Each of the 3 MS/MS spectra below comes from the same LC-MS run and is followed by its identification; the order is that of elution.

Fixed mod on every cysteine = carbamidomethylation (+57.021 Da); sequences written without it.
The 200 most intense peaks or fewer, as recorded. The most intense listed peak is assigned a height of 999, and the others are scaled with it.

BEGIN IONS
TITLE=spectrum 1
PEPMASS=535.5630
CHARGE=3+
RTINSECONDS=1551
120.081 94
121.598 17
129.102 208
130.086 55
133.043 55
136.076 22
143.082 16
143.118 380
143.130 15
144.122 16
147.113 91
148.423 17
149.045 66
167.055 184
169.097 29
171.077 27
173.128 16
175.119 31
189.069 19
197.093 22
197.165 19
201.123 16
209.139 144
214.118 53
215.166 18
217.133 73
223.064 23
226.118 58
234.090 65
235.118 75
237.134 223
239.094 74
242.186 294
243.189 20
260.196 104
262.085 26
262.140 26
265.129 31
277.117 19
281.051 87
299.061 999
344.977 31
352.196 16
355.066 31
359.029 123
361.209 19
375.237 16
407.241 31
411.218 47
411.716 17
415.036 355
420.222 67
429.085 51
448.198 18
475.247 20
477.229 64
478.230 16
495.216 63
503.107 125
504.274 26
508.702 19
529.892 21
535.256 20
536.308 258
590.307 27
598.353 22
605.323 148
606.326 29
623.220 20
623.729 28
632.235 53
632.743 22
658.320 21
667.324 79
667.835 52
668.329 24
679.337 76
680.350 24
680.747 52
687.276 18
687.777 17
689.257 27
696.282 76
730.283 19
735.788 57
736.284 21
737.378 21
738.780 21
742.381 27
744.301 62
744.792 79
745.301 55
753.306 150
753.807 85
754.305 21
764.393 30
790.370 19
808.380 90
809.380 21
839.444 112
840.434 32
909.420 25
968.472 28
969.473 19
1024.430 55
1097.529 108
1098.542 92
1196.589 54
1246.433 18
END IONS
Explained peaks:
* 147.113 = y1 +K
* 477.229 = y4 +ESN
* 590.307 = y5 +I
* 737.378 = y6 +F
* 632.235 = y10^2
* 696.282 = y11^2 +K
* 753.306 = y12^2 +N
* 214.118 = b2 +VN
* 129.102 = y1-H2O
* 130.086 = y1-NH3
* 1246.433 = y10-NH3
* 623.729 = y10-NH3^2
* 687.276 = y11-H2O^2
* 744.301 = y12-H2O^2
* 744.792 = y12-NH3^2
* 197.093 = b2-NH3
* 239.094 = b4-H2O^2
* 529.892 = p-NH3^3
* 120.081 = Imm-F
* 478.230 = y4 iso1
* 687.777 = y11-H2O^2 iso1
* 753.807 = y12^2 iso1
* 754.305 = y12^2 iso2
Best hit: VNKDDEEFIESNK and a calcium ion in place of two protons (+37.947 Da), position not fixed by the fragments (fairly confident, 90%)
Species: Homo sapiens

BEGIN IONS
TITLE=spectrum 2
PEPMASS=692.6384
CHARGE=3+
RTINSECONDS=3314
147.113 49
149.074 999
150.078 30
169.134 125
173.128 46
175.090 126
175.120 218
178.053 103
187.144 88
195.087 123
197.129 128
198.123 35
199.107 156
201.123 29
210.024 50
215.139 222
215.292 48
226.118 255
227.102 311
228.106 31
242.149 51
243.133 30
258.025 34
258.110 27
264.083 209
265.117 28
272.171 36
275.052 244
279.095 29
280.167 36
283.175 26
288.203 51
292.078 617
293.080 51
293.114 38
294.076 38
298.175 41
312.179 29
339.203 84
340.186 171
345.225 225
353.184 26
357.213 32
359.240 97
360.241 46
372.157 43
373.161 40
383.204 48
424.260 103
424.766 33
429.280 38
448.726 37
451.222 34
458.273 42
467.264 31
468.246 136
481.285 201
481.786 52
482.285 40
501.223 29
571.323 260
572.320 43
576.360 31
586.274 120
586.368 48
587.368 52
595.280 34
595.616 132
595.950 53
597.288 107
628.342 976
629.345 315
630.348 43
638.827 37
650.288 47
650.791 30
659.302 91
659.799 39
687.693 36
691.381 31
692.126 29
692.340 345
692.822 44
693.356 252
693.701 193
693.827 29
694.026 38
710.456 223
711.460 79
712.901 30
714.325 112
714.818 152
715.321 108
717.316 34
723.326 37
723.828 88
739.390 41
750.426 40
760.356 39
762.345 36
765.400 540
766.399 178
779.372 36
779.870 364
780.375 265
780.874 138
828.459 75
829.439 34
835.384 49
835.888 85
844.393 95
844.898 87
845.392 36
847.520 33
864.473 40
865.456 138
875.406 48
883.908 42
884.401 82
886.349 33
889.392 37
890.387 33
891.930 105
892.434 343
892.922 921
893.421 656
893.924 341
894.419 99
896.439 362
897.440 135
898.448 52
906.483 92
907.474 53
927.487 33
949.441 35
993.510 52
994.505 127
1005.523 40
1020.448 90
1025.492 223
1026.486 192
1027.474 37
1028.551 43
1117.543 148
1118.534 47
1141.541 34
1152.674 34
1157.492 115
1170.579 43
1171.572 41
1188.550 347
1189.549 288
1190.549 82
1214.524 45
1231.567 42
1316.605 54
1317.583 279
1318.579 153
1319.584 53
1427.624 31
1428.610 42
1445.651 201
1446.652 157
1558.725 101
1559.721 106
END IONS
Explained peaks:
* 175.120 = y1 +R
* 288.203 = y2 +L
* 345.225 = y3 +G
* 571.323 = y5 +PE
* 628.342 = y6 +G
* 765.400 = y7 +H
* 383.204 = y7^2
* 896.439 = y8 +M
* 448.726 = y8^2
* 1025.492 = y9 +E
* 1188.550 = y10 +Y
* 1317.583 = y11 +Q[Deamidated]
* 659.302 = y11^2
* 1445.651 = y12 +Q
* 723.326 = y12^2
* 1558.725 = y13 +L
* 779.870 = y13^2
* 844.393 = y14^2 +Q[Deamidated]
* 892.922 = y15^2 +P
* 595.616 = y15^3
* 292.078 = b2 +MC
* 586.274 = y10-NH3^2
* 650.288 = y11-H2O^2
* 1427.624 = y12-H2O
* 1428.610 = y12-NH3
* 714.325 = y12-H2O^2
* 714.818 = y12-NH3^2
* 835.384 = y14-H2O^2
* 835.888 = y14-NH3^2
* 883.908 = y15-H2O^2
* 884.401 = y15-NH3^2
* 886.349 = b15-NH3^2
* 264.083 = a2
* 195.087 = int. HG
* 199.107 = int. PQ[Deamidated]-CO
* 215.139 = int. Q[Deamidated]L-CO
* 227.102 = int. PQ[Deamidated]
* 242.149 = int. LQ
* 243.133 = int. Q[Deamidated]L
* 258.110 = int. QQ[Deamidated]
* 265.117 = int. Q[Deamidated]Y-CO
* 293.114 = int. Q[Deamidated]Y
* 340.186 = int. PQ[Deamidated]L
* 468.246 = int. PQ[Deamidated]LQ
* 597.288 = int. PQ[Deamidated]LQQ[Deamidated]
* 760.356 = int. PQ[Deamidated]LQQ[Deamidated]Y
* 228.106 = int. PQ[Deamidated] iso1
* 293.080 = b2 iso1
* 595.950 = y15^3 iso1
* 629.345 = y6 iso1
* 630.348 = y6 iso2
* 650.791 = y11-H2O^2 iso1
* 659.799 = y11^2 iso1
* 715.321 = y12-NH3^2 iso1
* 766.399 = y7 iso1
* 780.375 = y13^2 iso1
* 780.874 = y13^2 iso2
* 844.898 = y14^2 iso1
* 845.392 = y14^2 iso2
* 893.421 = y15^2 iso1
* 893.924 = y15^2 iso2
* 894.419 = y15^2 iso3
* 897.440 = y8 iso1
* 898.448 = y8 iso2
* 1026.486 = y9 iso1
* 1189.549 = y10 iso1
* 1190.549 = y10 iso2
* 1318.579 = y11 iso1
* 1319.584 = y11 iso2
* 1446.652 = y12 iso1
* 1559.721 = y13 iso1
Best hit: MCPQ[Deamidated]LQQ[Deamidated]YEMHGPEGLR (fairly confident, 90%); alternatively MCPQ[Deamidated]LQ[Deamidated]QYEMHGPEGLR (doubtful, 5%)
Too few site-determining ions to place the modification firmly.
Backbone bonds with an ion: 14 of 16; Species: Homo sapiens

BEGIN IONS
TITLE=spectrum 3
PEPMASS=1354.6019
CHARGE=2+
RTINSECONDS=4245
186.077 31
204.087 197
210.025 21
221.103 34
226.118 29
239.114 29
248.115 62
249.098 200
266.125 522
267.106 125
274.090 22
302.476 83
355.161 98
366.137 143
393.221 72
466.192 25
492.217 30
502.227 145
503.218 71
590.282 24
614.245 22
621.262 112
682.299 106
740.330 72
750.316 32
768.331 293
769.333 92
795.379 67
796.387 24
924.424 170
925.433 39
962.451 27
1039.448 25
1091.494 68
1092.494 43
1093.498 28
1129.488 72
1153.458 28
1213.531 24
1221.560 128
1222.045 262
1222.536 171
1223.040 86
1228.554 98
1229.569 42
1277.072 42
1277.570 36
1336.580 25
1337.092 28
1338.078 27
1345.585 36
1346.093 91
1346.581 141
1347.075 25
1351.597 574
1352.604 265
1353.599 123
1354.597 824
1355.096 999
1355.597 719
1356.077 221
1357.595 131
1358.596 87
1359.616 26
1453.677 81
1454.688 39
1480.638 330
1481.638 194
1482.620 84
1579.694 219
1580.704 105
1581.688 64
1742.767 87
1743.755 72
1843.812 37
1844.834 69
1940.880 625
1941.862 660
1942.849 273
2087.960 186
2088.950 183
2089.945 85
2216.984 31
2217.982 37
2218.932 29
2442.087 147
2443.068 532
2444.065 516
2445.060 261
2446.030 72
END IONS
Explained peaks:
* 393.221 = y3 +AFR
* 682.299 = y5 +CE
* 795.379 = y6 +I
* 924.424 = y7 +E
* 1039.448 = y8 +D
* 1351.597 = y11 +PTN
* 1480.638 = y12 +E
* 1579.694 = y13 +V
* 1742.767 = y14 +Y
* 1843.812 = y15 +T
* 1940.880 = y16 +P
* 2087.960 = y17 +F
* 2216.984 = y18 +E
* 2443.068 = y20 +PQ[Deamidated]
* 1222.045 = y20^2
* 266.125 = b2 +HQ
* 492.217 = b4 +PQ[Deamidated]
* 621.262 = b5 +E
* 768.331 = b6 +F
* 1129.488 = b9 +PTY
* 1228.554 = b10 +V
* 1357.595 = b11 +E
* 1213.531 = y20-NH3^2
* 1277.072 = y21-H2O^2
* 248.115 = b2-H2O
* 249.098 = b2-NH3
* 750.316 = b6-H2O
* 1345.585 = p-H2O^2
* 1346.093 = p-NH3^2
* 1354.597 = p^2
* 226.118 = int. QP
* 355.161 = int. QPQ[Deamidated]
* 590.282 = int. PTYVE
* 769.333 = b6 iso1
* 796.387 = y6 iso1
* 925.433 = y7 iso1
* 1277.570 = y21-H2O^2 iso1
* 1352.604 = y11 iso1
* 1353.599 = y11 iso2
* 1355.096 = p^2 iso1
* 1355.597 = p^2 iso2
* 1358.596 = b11 iso1
* 1481.638 = y12 iso1
* 1580.704 = y13 iso1
* 2088.950 = y17 iso1
* 2089.945 = y17 iso2
* 2217.982 = y18 iso1
* 2444.065 = y20 iso1
* 2445.060 = y20 iso2
Best hit: HQPQ[Deamidated]EFPTYVEPTNDEICEAFR (fairly confident, 95%)
Backbone bonds with an ion: 14 of 21

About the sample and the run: Origin (species): Homo sapiens. Plasma depleted of six abundant proteins (Hu6 affinity cartridge), short SDS-PAGE migration, single band excised, trypsin digestion, label-free LC-MS/MS on Q Exactive HF. Experimental condition: material: depleted plasma; treatment: adalimumab; clinical group: axial spondyloarthritis, non-responder. Digestion protease: trypsin. The peptides were measured on Q Exactive HF.